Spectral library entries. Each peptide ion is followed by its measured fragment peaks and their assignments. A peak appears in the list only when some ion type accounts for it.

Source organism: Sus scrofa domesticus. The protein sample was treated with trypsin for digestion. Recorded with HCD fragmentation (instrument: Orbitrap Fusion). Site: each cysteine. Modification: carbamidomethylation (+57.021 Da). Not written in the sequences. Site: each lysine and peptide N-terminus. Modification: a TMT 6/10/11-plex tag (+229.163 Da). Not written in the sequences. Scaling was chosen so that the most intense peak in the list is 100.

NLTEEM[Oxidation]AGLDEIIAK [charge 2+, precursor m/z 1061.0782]
230.170(91) = whole tag
316.217(6) = a1
344.213(24) = b1
376.275(62) = y1
429.302(10) = a2
447.313(41) = y2
457.297(11) = b2
558.344(14) = b3
560.396(18) = y3
673.480(10) = y4
687.388(17) = b4
788.432(8) = a5
802.523(18) = y5
816.430(22) = b5
899.470(13) = b6-CH4SO
917.545(7) = y6
1029.078(67) = p-CH4SO 2+
1029.578(100) = p-CH4SO 2+ isotope
1087.652(13) = y8
1158.689(8) = y9
1255.641(6) = b10-CH4SO
Est. probability: 99%